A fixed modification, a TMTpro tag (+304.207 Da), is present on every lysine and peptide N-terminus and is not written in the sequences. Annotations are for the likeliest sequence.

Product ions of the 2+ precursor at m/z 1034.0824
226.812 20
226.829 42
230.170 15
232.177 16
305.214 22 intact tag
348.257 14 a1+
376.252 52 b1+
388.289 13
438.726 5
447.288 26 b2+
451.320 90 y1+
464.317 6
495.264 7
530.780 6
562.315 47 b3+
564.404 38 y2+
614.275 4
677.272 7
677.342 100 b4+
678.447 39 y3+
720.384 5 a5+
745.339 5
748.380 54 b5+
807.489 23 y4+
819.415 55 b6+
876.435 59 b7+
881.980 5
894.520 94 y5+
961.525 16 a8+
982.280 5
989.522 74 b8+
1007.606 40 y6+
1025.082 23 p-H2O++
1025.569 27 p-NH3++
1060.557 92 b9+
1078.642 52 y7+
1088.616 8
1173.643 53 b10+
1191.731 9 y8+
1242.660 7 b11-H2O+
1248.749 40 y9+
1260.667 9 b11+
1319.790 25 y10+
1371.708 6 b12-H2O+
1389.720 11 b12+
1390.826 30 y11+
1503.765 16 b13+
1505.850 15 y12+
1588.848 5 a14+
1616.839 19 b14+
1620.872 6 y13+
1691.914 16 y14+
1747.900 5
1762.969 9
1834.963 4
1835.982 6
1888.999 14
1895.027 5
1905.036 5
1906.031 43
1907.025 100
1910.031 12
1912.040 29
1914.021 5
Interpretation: AADDAAGLAISENLK
Estimated confidence: very strong
Chemical formula: C77[13C]14H153N19[15N]4O30 | Monoisotopic mass: 2066.1505 Da | Error: -0.1 ppm | Matched intensity: 77% | Cleavages seen: 14 of 14 | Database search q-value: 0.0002 | Measured neutral mass: 2066.150 Da | Residues the ladder does not order: none

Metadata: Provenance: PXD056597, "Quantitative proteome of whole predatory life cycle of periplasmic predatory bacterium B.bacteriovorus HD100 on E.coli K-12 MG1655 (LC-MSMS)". The sample was taken from Bdellovibrio bacteriovorus HD100. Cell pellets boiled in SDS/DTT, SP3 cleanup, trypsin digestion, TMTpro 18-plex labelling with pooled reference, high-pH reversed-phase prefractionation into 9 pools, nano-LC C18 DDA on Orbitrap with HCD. Conditions of this sample: strain: HD100 and K-12 MG1655; material: cell pellet; genotype: wild type; medium: Ca/HEPES buffer. Proteolysis was carried out with trypsin. For these measurements the instrument was Orbitrap Fusion Lumos.